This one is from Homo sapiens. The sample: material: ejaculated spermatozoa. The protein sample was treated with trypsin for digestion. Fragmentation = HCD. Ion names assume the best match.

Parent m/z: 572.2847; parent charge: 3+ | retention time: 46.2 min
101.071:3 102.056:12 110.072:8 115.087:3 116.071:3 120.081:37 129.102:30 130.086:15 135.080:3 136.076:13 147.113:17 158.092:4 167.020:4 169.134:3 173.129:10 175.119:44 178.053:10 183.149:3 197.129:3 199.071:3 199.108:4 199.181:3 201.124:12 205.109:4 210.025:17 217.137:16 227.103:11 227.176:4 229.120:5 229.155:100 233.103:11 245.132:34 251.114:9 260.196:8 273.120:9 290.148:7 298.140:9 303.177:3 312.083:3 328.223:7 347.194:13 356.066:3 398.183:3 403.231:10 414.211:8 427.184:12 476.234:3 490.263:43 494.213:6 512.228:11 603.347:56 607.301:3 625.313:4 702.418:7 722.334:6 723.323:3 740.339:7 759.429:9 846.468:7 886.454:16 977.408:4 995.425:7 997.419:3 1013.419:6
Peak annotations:
y1 +R 175.12
y2 +D 290.15
y3 +L 403.23
y4 +S 490.26
y5 +L 603.35
y6 +V 702.42
y7 +G 759.43
y8 +S 846.47
b2 +[Acetyl]-AH 251.11
b3 +F 398.18
b4 +N 512.23
b5 +L 625.31
b6 +D 740.34
y1-NH3 158.09
y2-NH3 273.12
b2-H2O 233.10
b4-H2O 494.21
b5-H2O 607.30
b6-H2O 722.33
b9-H2O 995.43
int(LS-CO) 173.13
int(LS) 201.12
int(LD) 229.12
Imm-E 102.06
Imm-H 110.07
Imm-F 120.08
Suggested sequence: [Acetyl]-AHFNLDESGVLSLDR
Posterior probability: 99%
Error: +0.0 ppm | Source protein: Hypoxia up-regulated protein 1 (HYOU1, Q9Y4L1)